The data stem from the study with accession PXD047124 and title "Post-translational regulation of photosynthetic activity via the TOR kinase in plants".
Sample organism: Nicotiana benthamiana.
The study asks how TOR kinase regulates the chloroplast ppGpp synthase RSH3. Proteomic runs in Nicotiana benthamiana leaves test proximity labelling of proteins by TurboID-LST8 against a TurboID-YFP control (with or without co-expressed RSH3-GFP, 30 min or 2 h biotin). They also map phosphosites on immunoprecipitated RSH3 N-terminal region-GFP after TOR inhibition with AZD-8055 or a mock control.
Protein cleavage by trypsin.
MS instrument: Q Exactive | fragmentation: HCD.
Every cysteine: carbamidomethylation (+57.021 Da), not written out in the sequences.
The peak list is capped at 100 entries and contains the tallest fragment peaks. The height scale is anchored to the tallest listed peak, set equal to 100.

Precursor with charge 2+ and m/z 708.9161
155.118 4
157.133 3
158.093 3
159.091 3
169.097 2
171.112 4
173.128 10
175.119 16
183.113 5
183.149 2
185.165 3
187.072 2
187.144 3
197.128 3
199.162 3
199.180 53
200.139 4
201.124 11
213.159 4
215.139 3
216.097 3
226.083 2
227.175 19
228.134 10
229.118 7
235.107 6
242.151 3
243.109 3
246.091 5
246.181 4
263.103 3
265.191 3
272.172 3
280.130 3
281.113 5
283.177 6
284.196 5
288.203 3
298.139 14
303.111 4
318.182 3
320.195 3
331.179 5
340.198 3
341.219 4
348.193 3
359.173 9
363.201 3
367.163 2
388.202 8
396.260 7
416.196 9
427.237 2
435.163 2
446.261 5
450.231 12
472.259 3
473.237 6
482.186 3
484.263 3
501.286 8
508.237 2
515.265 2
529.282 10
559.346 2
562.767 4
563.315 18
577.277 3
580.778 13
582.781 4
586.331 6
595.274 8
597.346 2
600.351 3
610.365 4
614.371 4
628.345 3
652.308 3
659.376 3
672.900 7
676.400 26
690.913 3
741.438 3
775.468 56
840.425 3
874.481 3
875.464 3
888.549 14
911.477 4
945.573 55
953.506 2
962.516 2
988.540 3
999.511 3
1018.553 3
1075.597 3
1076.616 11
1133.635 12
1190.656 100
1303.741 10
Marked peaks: y1 +R 175.119; y3 +TS 363.201; y4 +S 450.231; y5 +L 563.315; y6 +I 676.400; y7 +V 775.468; y8 +I 888.549; y9 +G 945.573; y10 +M 1076.616; y11 +G 1133.635; y12 +G 1190.656; y13 +L 1303.741; b2 +IL 227.175; b3 +G 284.196; b4 +G 341.219; b5 +M 472.259; b6 +G 529.282; b8 +IV 741.438; y1-NH3 158.093; y6-NH3 659.376; a2 199.180; a6 501.286; internal LG 171.112; internal LS-CO 173.128; internal LS-H2O 183.113; internal IV-CO 185.165; internal LS 201.124; internal IV 213.159; internal LGG 228.134; internal GGM 246.091; internal GGMG 303.111; internal LGGM 359.173
Best hit: ILGGMGIVILSTSR [99%]
Modifications: none
Monoisotopic mass: 1415.8170 Da
Precursor mass error: +0.4 ppm
Explained intensity: 65%
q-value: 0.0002
From protein: Small ribosomal subunit protein uS8c (rps8, Q3C1M0)